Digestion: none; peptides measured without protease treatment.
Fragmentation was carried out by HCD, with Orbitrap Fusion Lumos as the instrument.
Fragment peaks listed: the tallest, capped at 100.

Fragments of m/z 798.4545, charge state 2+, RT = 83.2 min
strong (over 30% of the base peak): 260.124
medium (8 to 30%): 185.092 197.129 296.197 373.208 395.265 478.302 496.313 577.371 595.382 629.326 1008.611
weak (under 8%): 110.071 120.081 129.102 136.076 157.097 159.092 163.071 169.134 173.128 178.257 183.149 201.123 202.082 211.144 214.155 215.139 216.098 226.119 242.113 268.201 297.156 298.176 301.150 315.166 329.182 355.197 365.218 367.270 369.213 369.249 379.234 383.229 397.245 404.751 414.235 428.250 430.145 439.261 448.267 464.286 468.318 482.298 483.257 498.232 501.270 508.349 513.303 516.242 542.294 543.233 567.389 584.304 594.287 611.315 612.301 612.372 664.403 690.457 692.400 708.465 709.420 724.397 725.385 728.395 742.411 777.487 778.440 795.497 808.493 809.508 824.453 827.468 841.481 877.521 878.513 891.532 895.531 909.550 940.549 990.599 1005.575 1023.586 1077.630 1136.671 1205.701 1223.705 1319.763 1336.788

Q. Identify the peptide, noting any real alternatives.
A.
* SLPVVVISNVSQLPSG (99%)

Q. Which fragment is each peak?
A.
163.071: y2+
260.124: y3+
373.208: y4+
501.270: y5+
201.123: b2+
298.176: b3+
397.245: b4+
496.313: b5+
595.382: b6+
708.465: b7+
795.497: b8+
1008.611: b10+
1223.705: b12+
1336.788: b13+
242.113: y3-H2O+
355.197: y4-H2O+
483.257: y5-H2O+
379.234: b4-H2O+
478.302: b5-H2O+
577.371: b6-H2O+
690.457: b7-H2O+
777.487: b8-H2O+
891.532: b9-H2O+
990.599: b10-H2O+
1077.630: b11-H2O+
1319.763: b13-NH3+
173.128: a2+
369.249: a4+
468.318: a5+
567.389: a6+
157.097: internal PS-CO
169.134: internal PV-CO
183.149: internal LP-CO
185.092: internal PS
197.129: internal PV
202.082: internal SN
211.144: internal LP
216.098: internal SQ
296.197: internal PVV
297.156: internal ISN-H2O
301.150: internal SNV
315.166: internal ISN
329.182: internal SQL
395.265: internal PVVV
414.235: internal VISN
428.250: internal VSQL
508.349: internal PVVVI

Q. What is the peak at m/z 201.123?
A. m/z 201.123 is b2+: the first 2 residues (SL), charge 1+.

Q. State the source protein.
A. Signal transducer and activator of transcription 1-alpha/beta (STAT1, P42224), residues 452 to 467.

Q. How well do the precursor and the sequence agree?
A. The m/z calculates to 798.4538, so the error is +0.9 ppm.